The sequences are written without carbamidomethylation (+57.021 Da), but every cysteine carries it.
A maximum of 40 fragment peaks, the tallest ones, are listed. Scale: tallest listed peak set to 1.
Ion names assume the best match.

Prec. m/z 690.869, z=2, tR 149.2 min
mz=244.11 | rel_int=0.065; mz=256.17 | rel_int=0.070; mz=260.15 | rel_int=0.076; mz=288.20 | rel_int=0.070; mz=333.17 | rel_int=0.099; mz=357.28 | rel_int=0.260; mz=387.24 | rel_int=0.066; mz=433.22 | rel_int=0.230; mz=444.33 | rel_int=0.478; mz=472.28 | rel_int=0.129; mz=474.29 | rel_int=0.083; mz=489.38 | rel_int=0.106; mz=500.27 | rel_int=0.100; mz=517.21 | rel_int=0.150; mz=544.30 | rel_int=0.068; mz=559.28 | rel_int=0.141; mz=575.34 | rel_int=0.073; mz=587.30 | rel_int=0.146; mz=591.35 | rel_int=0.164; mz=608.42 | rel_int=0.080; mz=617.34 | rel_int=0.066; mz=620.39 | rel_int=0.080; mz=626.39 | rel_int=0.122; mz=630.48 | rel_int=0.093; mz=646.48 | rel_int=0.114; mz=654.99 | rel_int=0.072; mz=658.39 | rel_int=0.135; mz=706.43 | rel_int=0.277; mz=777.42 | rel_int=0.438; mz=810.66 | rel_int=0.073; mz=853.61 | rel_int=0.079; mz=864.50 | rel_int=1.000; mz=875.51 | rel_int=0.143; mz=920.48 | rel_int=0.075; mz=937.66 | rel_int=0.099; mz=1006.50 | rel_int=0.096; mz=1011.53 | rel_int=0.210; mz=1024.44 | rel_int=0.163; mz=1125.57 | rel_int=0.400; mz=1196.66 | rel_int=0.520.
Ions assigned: 260.15: y2, 357.28: y3, 444.33: y4, 591.35: y5, 706.43: y6, 777.42: y7, 864.50: y8, 433.22: y8++, 1011.53: y9, 1125.57: y10, 1196.66: y11, 256.17: b3, 517.21: b5, 1024.44: b10, 646.48: y12-H2O++, 500.27: b5-NH3, 587.30: b6-NH3, 658.39: b7-NH3, 920.48: b9-NH3, 1006.50: b10-H2O, 489.38: a5
Possible identities: {"AIANFSADFSPLK": "99%"}
Modifications: none; Monoisotopic mass: 1379.7085 Da; Backbone bonds with an ion: 10 of 12; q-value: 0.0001; Observed mass: 1379.723 Da; Stretches of unproven order: A1-I2, L12-K13

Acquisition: Sample source (organism): Leishmania donovani. The sample: strain: HU3; material: promastigote cells; time: mid-logarithmic growth phase; medium: RPMI with 10% fetal bovine serum and hemin. The sample was digested using trypsin. These spectra were measured on LTQ Orbitrap Velos. Fragments were measured at unit resolution, so match them within 0.5 m/z.